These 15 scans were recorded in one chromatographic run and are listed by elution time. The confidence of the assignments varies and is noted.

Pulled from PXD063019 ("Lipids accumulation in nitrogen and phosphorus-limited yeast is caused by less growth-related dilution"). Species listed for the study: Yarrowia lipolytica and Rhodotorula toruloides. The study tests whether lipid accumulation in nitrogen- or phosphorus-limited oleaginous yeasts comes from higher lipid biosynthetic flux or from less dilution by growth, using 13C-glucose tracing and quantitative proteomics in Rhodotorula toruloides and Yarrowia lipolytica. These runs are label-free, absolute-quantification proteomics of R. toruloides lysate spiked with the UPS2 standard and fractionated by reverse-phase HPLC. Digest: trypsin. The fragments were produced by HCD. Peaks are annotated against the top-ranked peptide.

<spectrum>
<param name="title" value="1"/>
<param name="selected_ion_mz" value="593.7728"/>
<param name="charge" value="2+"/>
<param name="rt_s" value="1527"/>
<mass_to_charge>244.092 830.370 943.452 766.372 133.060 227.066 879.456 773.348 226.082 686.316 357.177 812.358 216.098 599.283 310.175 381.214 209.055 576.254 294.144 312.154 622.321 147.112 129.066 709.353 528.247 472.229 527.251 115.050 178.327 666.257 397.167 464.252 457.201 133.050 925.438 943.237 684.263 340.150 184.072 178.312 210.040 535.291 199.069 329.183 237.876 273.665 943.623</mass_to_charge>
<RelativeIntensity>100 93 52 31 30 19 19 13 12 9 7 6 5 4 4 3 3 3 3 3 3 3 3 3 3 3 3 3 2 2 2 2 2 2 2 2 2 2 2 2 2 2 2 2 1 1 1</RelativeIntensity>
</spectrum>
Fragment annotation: 147.11 y1, 216.10 a2, 226.08 b2-18, 227.07 b2-17, 244.09 b2, 310.18 y2, 329.18 a3, 340.15 b3-17, 357.18 b3, 381.21 y3, 397.17 b4-17, 464.25 y4-64, 472.23 y9^2+, 527.25 y10-18^2+, 528.25 y4, 599.28 y5, 622.32 y6-64, 686.32 y6, 709.35 y7-64, 766.37 y8-64, 773.35 y7, 812.36 y8-18, 830.37 y8, 879.46 y9-64, 925.44 y9-18, 943.45 y9
Best match: DQIGSSAM[+15.9949]AYK (99%)
Modified residues: oxidation on M8

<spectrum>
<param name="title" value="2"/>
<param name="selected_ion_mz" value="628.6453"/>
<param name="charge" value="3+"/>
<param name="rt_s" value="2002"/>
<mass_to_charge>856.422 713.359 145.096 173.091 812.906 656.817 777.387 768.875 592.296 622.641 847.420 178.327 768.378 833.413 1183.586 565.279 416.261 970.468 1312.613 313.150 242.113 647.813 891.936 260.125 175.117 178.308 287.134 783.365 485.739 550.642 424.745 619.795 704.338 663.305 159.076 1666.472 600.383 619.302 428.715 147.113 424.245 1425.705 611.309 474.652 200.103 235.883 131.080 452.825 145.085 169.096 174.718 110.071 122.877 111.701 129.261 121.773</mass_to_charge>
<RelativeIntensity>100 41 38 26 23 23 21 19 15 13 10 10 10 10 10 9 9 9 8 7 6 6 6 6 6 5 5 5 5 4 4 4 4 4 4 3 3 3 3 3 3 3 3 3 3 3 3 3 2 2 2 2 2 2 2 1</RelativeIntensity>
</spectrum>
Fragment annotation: 110.07 H immonium, 131.08 AS-28 internal, 145.10 a2, 147.11 y1, 159.08 AS internal, 173.09 b2, 200.10 AQ internal, 242.11 b3-18, 260.13 b3, 287.13 SAQ internal, 313.15 b4-18, 485.74 y8^2+, 592.30 y11^2+, 611.31 b13^2+, 622.64 precursor-18^3+, 647.81 y12-18^2+, 656.82 y12^2+, 663.31 y5, 713.36 y13^2+, 768.38 y14-18^2+, 768.88 y14-17^2+, 777.39 y14^2+, 812.91 y15^2+, 833.41 y7, 847.42 y16-18^2+, 856.42 y16^2+, 891.94 y17^2+, 970.47 y8, 1183.59 y11, 1312.61 y12, 1425.71 y13
Best match: TASAQLEGGVHGLHSYEK (99%)
Modified residues: none

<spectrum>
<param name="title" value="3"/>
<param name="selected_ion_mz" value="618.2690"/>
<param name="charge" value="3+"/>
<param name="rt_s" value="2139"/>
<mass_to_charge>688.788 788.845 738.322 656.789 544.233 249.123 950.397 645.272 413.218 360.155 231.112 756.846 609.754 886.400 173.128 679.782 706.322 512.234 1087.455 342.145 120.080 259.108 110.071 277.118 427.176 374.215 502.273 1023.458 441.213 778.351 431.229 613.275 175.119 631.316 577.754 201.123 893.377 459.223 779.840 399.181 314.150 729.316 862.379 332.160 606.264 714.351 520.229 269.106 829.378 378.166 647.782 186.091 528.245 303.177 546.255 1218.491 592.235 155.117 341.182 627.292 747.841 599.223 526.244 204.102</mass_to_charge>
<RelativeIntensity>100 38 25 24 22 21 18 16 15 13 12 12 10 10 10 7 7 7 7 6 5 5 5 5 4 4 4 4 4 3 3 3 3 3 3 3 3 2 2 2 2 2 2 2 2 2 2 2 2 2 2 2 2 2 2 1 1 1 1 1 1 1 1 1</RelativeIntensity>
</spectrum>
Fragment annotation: 110.07 H immonium, 120.08 F immonium, 173.13 TV-28 internal, 175.12 y1, 201.12 TV internal, 249.12 a2, 259.11 b2-18, 269.11 MH internal, 277.12 b2, 303.18 y2, 360.16 b3-18, 374.22 y3, 378.17 b3, 427.18 SAMH internal, 459.22 b4-18, 502.27 y4, 512.23 y9-64^2+, 544.23 y9^2+, 546.26 b5-18, 577.75 y10-64^2+, 609.75 y10^2+, 613.28 y11-64^2+, 631.32 y5, 645.27 y11^2+, 656.79 y12-64^2+, 679.78 y12-18^2+, 688.79 y12^2+, 706.32 y13-64^2+, 714.35 y6-64, 729.32 y13-18^2+, 738.32 y13^2+, 756.85 y14-64^2+, 778.35 y6, 779.84 y14-18^2+, 788.85 y14^2+, 829.38 y7-64, 862.38 y15^2+, 886.40 y8-64, 893.38 y7, 950.40 y8, 1023.46 y9-64, 1087.46 y9, 1218.49 y10
Best match: EFTVSAMHGDM[+15.9949]EQAQR (99%)
Modified residues: oxidation on M11

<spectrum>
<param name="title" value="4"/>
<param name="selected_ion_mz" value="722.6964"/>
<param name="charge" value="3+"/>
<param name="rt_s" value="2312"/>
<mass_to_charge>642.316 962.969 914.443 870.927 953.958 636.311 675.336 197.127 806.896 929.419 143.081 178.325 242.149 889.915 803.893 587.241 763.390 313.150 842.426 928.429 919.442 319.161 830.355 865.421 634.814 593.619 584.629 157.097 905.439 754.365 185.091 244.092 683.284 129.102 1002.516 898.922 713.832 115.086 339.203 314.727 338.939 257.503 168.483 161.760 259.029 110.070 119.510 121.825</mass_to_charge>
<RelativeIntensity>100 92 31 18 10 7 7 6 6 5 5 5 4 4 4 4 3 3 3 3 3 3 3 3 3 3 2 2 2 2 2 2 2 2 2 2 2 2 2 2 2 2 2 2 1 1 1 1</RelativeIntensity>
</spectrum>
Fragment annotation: 110.07 H immonium, 115.09 a2, 129.10 y1-18, 143.08 b2, 157.10 GV internal, 185.09 PS internal, 197.13 VP internal, 242.15 b3, 313.15 PSGA internal, 319.16 y3, 339.20 b4, 634.81 y11^2+, 642.32 y19^3+, 675.34 y12-18^2+, 754.37 y14-18^2+, 763.39 y14^2+, 806.90 y15^2+, 842.43 y16^2+, 870.93 y17^2+, 905.44 y18-18^2+, 914.44 y18^2+, 953.96 y19-18^2+, 962.97 y19^2+, 1002.52 y9
Best match: AAVPSGASTGVHEAVELRDGDK (90%)
Modified residues: none

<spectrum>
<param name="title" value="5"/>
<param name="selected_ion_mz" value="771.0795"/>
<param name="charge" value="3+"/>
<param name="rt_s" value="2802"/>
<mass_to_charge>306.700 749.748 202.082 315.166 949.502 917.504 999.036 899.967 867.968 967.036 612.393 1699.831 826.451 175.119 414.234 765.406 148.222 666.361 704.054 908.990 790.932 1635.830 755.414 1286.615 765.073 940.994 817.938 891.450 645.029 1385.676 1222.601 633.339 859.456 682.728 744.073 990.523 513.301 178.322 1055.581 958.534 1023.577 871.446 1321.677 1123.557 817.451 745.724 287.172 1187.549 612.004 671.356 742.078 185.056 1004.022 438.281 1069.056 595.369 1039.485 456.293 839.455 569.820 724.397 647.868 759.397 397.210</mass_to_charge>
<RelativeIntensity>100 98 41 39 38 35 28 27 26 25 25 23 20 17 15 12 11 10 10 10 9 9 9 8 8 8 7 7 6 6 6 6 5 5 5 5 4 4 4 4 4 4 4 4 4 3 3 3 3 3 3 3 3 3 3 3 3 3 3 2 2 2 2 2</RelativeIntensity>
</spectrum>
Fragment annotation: 175.12 y1, 185.06 b2-17, 202.08 b2, 287.17 a3, 306.70 y5^2+, 315.17 b3, 397.21 b4-17, 414.23 b4, 438.28 PALR internal, 513.30 b5, 569.82 y10^2+, 595.37 y5-17, 612.39 y5, 647.87 y11^2+, 666.36 y18^3+, 704.05 y19^3+, 749.75 precursor-64^3+, 755.41 y13^2+, 765.07 precursor-18^3+, 765.41 precursor-17^3+, 790.93 y14^2+, 817.45 y15-18^2+, 817.94 y15-17^2+, 826.45 y15^2+, 839.46 b9-64, 867.97 y16-64^2+, 891.45 y16-17^2+, 899.97 y16^2+, 917.50 y17-64^2+, 940.99 y17-17^2+, 949.50 y17^2+, 967.04 y18-64^2+, 990.52 y18-17^2+, 999.04 y18^2+, 1023.58 y19-64^2+, 1055.58 y19^2+, 1069.06 b20^2+, 1635.83 b16-64, 1699.83 b16
Best match: SNIVVM[+15.9949]AATNRPNSIDPALRR (99%)
Modified residues: oxidation on M6

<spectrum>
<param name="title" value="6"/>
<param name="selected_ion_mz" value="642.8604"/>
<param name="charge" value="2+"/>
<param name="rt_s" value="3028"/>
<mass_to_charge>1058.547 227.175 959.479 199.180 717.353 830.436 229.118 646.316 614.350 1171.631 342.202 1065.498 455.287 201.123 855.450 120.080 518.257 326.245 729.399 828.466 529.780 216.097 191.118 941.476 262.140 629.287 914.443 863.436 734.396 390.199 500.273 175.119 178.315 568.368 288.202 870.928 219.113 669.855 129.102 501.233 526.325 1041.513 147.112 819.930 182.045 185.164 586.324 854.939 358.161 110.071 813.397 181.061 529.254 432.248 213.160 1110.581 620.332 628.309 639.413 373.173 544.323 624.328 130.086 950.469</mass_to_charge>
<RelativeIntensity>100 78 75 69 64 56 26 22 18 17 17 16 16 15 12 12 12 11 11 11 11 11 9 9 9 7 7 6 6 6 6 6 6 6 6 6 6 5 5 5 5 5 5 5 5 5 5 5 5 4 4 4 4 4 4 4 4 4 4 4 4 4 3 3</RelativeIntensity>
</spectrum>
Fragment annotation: 129.10 y1-18, 130.09 y1-17, 147.11 y1, 185.16 LV-28 internal, 199.18 a2, 201.12 VE-28 internal, 213.16 LV internal, 227.18 b2, 229.12 VE internal, 262.14 y2, 326.25 b3, 342.20 LVE internal, 373.17 y3-17, 390.20 y3, 455.29 b4, 501.23 y4-17, 518.26 y4, 529.78 y9^2+, 568.37 b5, 586.32 y10^2+, 628.31 y5-18, 629.29 y5-17, 639.41 b6, 646.32 y5, 717.35 y6, 830.44 y7, 941.48 y8-18, 959.48 y8, 1041.51 y9-17, 1058.55 y9, 1171.63 y10
Best match: ILVELAQQQDK (99%)
Modified residues: none

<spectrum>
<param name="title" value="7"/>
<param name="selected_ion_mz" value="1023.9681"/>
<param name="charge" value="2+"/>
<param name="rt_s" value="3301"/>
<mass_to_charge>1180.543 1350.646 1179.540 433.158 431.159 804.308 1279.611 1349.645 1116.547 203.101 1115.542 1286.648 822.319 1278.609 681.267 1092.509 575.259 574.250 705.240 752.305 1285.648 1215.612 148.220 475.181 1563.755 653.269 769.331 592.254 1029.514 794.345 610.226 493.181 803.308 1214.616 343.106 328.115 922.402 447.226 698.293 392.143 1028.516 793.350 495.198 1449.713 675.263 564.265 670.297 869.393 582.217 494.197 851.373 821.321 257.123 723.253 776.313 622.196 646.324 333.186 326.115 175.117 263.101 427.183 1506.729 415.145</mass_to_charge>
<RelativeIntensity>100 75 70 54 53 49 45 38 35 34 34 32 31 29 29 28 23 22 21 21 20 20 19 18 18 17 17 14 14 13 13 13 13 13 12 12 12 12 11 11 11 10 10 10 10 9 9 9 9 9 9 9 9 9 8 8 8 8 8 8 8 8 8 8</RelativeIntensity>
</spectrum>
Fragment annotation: 175.12 y1, 257.12 b3, 333.19 y3, 343.11 C[+125.0477]GG internal, 447.23 y4, 646.32 y6, 670.30 a7, 681.27 b7-17, 698.29 b7, 752.31 b8-17, 769.33 b8, 793.35 y7, 851.37 b9-17, 922.40 y8, 1028.52 y10-64, 1029.51 y10-64 isotope, 1092.51 y10, 1115.54 y11-64, 1116.55 y11-64 isotope, 1179.54 y11, 1180.54 y11 isotope, 1214.62 y12-64, 1278.61 y12, 1279.61 y12 isotope, 1285.65 y13-64, 1286.65 y13-64 isotope, 1349.65 y13
Best match: AANC[+125.0477]GGVAVSGLEM[+15.9949]AQNSAR (99%)
Modified residues: N-ethylmaleimide on C4 and oxidation on M14

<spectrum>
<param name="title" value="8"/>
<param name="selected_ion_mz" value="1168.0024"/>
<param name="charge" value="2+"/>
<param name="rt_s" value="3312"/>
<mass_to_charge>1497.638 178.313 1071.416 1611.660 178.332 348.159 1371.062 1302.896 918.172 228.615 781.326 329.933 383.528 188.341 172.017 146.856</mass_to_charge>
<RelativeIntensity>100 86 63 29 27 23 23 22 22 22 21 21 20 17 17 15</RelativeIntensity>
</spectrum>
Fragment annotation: 348.16 b3, 1071.42 y9, 1497.64 y13, 1611.66 y14
Best match: TVM[+15.9949]VNYNPETVSTDYDEADR (60%); alternatively another sequence or form (40%)

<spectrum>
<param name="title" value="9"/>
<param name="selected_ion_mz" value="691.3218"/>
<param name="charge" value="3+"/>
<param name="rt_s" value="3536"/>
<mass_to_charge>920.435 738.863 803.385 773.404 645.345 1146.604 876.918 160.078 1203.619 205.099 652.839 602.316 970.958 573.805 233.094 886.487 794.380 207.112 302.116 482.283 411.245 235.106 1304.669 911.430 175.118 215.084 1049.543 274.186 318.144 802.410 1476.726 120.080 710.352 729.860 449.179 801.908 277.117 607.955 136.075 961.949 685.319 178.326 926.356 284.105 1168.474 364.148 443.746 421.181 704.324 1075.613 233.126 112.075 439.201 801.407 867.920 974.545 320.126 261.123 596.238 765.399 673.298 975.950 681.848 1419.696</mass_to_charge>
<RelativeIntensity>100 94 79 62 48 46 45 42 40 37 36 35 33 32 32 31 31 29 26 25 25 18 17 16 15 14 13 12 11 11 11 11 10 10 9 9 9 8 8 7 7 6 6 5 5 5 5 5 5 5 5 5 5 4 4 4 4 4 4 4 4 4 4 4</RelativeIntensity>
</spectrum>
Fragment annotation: 120.08 F immonium, 136.08 Y immonium, 175.12 y1, 205.10 a2, 207.11 SF-28 internal, 215.08 b2-18, 233.09 b2, 233.13 PY-28 internal, 235.11 SF internal, 261.12 PY internal, 274.19 y2, 277.12 FE internal, 302.12 b3-18, 318.14 GPY internal, 320.13 b3, 364.15 SFE internal, 411.25 y3, 443.75 y7^2+, 449.18 b4-18, 482.28 y4, 573.81 y9^2+, 596.24 b5, 602.32 y10^2+, 645.35 y5, 652.84 y11^2+, 685.32 precursor-18^3+, 710.35 y12^2+, 729.86 y13-18^2+, 738.86 y13^2+, 773.40 y6, 794.38 y14-18^2+, 803.39 y14^2+, 867.92 y15-18^2+, 876.92 y15^2+, 886.49 y7, 911.43 y16-18^2+, 920.44 y16^2+, 926.36 b9, 961.95 y17-18^2+, 970.96 y17^2+, 1049.54 y8, 1146.60 y9, 1203.62 y10, 1304.67 y11, 1419.70 y12, 1476.73 y13
Best match: MTSFEGDTGPYLQYAHVR (99%)
Modified residues: none

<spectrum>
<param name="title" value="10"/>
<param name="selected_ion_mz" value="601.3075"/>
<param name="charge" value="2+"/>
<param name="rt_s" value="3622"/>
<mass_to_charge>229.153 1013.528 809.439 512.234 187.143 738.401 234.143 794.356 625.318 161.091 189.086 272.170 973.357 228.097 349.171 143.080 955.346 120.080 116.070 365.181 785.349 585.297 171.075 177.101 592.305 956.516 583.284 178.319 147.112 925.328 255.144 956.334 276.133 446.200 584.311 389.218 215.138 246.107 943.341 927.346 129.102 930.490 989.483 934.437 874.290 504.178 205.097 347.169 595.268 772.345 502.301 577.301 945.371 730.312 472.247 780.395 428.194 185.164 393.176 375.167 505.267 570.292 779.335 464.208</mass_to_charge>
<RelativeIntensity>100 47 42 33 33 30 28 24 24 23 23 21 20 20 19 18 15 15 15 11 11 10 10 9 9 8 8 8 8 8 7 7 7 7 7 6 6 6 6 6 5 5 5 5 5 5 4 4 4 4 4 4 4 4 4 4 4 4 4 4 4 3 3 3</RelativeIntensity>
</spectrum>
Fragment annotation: 120.08 F immonium, 129.10 y1-18, 147.11 y1, 161.09 a2, 171.08 b2-18, 177.10 GF-28 internal, 189.09 b2, 205.10 GF internal, 228.10 b3-18, 234.14 y2, 246.11 b3, 276.13 GFA internal, 349.17 y3, 365.18 a4, 375.17 b4-18, 389.22 GFAL internal, 393.18 b4, 446.20 b5-18, 464.21 b5, 505.27 LIYD internal, 512.23 y4, 577.30 b6, 592.31 precursor-18^2+, 625.32 y5, 738.40 y6, 809.44 y7, 956.52 y8, 1013.53 y9
Best match: STGFALIYDSK (99%)
Modified residues: none

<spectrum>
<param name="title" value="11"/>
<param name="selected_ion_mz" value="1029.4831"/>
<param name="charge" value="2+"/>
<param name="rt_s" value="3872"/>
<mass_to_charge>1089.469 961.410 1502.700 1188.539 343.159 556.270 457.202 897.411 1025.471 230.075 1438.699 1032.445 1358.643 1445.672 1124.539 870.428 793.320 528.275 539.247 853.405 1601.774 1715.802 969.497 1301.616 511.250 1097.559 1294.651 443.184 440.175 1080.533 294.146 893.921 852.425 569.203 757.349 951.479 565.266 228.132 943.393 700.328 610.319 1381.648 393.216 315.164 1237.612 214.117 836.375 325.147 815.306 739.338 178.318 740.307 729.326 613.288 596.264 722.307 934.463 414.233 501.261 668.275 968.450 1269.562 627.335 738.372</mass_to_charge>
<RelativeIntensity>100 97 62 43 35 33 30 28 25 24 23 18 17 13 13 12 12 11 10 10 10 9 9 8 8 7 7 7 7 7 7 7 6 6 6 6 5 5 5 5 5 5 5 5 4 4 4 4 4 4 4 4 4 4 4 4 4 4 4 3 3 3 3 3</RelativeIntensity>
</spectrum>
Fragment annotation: 214.12 NV internal, 228.13 IN internal, 230.08 b2, 294.15 y2, 315.16 a3, 325.15 b3-18, 343.16 b3, 393.22 y3, 440.18 b4-17, 457.20 b4, 528.28 a5, 539.25 b5-17, 556.27 b5, 565.27 y5, 569.20 PAC[+125.0477]GD internal, 596.26 b6-17, 613.29 b6, 700.33 b7, 729.33 y6-64, 739.34 b8-18, 757.35 b8, 793.32 y6, 852.43 b9-18, 853.41 b9-17, 870.43 b9, 897.41 y8-64, 943.39 y8-18, 951.48 b10-18, 961.41 y8, 968.45 y9-64, 969.50 b10, 1025.47 y10-64, 1032.45 y9, 1080.53 b12-17, 1089.47 y10, 1097.56 b12, 1124.54 y11-64, 1188.54 y11, 1294.65 y13-64, 1301.62 y12, 1358.64 y13, 1438.70 y15-64, 1445.67 y14, 1502.70 y15, 1601.77 y16, 1715.80 y17
Best match: NDINVGSGLVGAPAC[+125.0477]GDVM[+15.9949]K (99%)
Modified residues: N-ethylmaleimide on C15 and oxidation on M19

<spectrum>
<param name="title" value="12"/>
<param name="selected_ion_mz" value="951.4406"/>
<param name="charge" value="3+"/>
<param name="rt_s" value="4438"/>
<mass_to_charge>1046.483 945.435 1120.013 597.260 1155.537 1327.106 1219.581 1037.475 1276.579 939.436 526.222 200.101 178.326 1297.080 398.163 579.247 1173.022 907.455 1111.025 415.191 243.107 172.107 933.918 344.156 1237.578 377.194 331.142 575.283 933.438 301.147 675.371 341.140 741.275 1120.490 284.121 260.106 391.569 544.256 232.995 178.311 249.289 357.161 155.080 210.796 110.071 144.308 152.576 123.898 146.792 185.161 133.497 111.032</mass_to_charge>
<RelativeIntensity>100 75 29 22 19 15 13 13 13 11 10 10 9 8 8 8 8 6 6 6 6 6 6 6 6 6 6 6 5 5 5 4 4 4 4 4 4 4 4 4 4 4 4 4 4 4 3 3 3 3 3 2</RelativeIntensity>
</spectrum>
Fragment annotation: 110.07 H immonium, 172.11 a2, 200.10 b2, 243.11 GGQ internal, 260.11 QM internal, 284.12 b3-17, 301.15 b3, 341.14 b4-17, 344.16 TGGQ internal, 377.19 y3, 398.16 b5-17, 415.19 b5, 526.22 b6-17, 597.26 b7-17, 675.37 y7, 933.92 y16^2+, 945.44 precursor-18^3+, 1037.48 y18-18^2+, 1046.48 y18^2+, 1111.03 y19-18^2+, 1120.01 y19^2+, 1155.54 y20^2+, 1173.02 b22-18^2+, 1219.58 y21^2+, 1237.58 y11, 1276.58 y23^2+, 1327.11 y24^2+
Best match: QATGGQAFPQMVFDHWQTM[+15.9949]GGAITEK (45%); alternatively QATGGQAFPQM[+15.9949]VFDHWQTMGGAITEK (40%)
The site of the modification is ambiguous.

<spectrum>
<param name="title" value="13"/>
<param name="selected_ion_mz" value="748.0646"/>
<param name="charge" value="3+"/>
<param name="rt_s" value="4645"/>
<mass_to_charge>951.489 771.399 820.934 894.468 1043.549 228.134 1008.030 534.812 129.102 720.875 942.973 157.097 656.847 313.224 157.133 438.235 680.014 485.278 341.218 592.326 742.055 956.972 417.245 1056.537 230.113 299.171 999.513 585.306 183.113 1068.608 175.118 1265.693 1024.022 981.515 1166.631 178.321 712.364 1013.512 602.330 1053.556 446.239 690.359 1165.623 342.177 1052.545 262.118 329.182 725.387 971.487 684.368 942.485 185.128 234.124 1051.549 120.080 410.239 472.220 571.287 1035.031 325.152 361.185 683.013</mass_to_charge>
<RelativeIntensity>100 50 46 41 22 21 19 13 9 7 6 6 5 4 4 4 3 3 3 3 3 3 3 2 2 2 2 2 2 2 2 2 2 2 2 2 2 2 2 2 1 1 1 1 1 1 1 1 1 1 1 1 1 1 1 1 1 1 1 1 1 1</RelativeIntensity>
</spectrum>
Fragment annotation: 120.08 F immonium, 129.10 a2, 157.10 b2, 157.13 AI-28 internal, 175.12 y1, 185.13 AI internal, 228.13 b3, 230.11 TQ internal, 234.12 NF-28 internal, 262.12 NF internal, 299.17 AIN internal, 313.22 a4, 329.18 VTQ internal, 341.22 b4, 361.19 NFV internal, 417.25 y3, 438.24 b5-17, 446.24 AINF internal, 485.28 y8^2+, 534.81 y9^2+, 585.31 b6-17, 592.33 y10^2+, 602.33 b6, 656.85 y11^2+, 684.37 b7-17, 712.36 y12-17^2+, 720.88 y12^2+, 742.06 precursor-18^3+, 771.40 y13^2+, 820.93 y14^2+, 894.47 y15^2+, 942.49 y16-18^2+, 942.97 y16-17^2+, 951.49 y16^2+, 999.51 y17-17^2+, 1008.03 y17^2+, 1035.03 y18-17^2+, 1043.55 y18^2+, 1068.61 y9, 1165.62 y10-18, 1166.63 y10-18 isotope
Best match: GVAINFVTQEDVPALRDIER (99%)
Modified residues: none

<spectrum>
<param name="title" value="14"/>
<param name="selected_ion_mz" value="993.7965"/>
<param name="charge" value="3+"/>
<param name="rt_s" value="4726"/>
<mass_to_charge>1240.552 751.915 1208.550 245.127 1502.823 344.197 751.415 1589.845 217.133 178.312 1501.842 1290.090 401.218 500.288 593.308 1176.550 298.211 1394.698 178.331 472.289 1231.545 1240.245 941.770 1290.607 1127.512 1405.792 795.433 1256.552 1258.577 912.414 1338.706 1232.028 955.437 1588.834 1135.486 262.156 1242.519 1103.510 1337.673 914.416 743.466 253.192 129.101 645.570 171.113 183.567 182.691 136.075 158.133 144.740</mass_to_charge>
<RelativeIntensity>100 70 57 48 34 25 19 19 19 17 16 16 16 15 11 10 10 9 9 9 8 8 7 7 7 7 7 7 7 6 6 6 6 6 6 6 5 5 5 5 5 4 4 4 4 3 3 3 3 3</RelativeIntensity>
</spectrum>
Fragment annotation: 129.10 a2, 136.08 Y immonium, 344.20 VPF internal, 401.22 b4, 472.29 a5, 500.29 b5, 593.31 y4, 941.77 y24^3+, 955.44 y7, 1127.51 y9, 1135.49 y19^2+, 1208.55 y21-64^2+, 1231.55 y21-18^2+, 1232.03 y21-17^2+, 1240.55 y21^2+, 1256.55 y10, 1290.09 y22^2+
Best match: GVPFVPISGWHGDNM[+15.9949]IEATTNM[+15.9949]PWYK (90%)
Modified residues: oxidation on M15 and oxidation on M22

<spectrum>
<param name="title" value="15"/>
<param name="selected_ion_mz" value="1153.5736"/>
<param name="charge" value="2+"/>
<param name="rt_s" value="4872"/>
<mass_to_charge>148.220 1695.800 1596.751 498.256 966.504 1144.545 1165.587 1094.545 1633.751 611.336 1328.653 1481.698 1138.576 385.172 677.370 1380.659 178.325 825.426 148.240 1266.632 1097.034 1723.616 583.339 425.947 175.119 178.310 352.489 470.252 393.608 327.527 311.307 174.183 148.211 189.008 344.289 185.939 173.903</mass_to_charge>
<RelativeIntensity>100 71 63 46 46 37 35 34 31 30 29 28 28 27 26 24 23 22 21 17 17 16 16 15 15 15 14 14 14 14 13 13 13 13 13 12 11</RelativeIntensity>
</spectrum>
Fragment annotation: 175.12 y1, 385.17 PSEA internal, 498.26 b5, 583.34 a6, 611.34 b6, 677.37 y7, 825.43 b8, 966.50 y10, 1097.03 y23^2+, 1138.58 y12, 1266.63 y14, 1380.66 y15, 1481.70 y16, 1596.75 y17, 1695.80 y18
Best match: LPSEAIVDTNGAGDAFAGGFLGAR (90%)
Modified residues: none | From protein: Adenosine kinase (FGENESH: predicted gene_1.17, A0A0K3CAI2)